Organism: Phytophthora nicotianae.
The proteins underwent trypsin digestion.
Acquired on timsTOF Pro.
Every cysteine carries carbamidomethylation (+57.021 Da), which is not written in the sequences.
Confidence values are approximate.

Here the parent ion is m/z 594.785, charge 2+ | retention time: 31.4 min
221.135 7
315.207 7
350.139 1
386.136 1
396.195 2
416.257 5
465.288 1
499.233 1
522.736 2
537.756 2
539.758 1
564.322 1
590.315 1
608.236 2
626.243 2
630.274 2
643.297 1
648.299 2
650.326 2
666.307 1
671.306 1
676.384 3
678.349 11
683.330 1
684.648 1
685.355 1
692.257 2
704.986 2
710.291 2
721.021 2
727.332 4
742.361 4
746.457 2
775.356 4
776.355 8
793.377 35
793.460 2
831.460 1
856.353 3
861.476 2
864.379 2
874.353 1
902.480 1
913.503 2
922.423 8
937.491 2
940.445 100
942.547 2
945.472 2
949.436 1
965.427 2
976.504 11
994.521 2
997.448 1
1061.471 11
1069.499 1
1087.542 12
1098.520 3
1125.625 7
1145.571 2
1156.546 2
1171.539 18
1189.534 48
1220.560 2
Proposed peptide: TFFDDFTPAK
Certainty: almost certain, 99%
Monoisotopic mass: 1187.5499 Da | Intensity explained: 49% | Backbone bonds with an ion: 6 of 9 | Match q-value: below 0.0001 | Neutral mass: 1187.555 Da
Assigned peaks: 315.207 (y3); 416.257 (y4); 678.349 (y6); 793.377 (y7); 940.445 (y8); 396.195 (b3); 626.243 (b5); 874.353 (b7); 775.356 (y7-18); 776.355 (y7-17); 922.423 (y8-18); 1069.499 (y9-18); 608.236 (b5-18); 856.353 (b7-18)